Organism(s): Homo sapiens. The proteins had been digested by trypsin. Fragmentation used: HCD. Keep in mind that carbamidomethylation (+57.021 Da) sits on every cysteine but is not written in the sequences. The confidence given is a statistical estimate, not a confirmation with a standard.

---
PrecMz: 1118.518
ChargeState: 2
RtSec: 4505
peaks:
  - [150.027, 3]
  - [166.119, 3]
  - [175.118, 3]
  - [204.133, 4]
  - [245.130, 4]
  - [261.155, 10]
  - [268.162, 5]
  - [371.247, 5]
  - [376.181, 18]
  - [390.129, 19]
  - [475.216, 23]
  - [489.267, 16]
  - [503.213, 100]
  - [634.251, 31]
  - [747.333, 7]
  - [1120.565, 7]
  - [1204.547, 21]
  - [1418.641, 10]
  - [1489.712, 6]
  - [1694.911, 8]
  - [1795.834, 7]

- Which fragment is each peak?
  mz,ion
204.133,y2
261.155,y3
376.181,y4
489.267,y5
1204.547,y11
1418.641,y13
1489.712,y14
390.129,b3
503.213,b4
634.251,b5
747.333,b6
475.216,a4
245.130,internal LM

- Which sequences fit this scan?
  (-17.03)-QDYLMLATLDENEEVIDGGK
Match confidence: 99%

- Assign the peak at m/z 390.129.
  You are looking at b3 at m/z 390.129, which corresponds to the first 3 residues (QDY), charge 1+.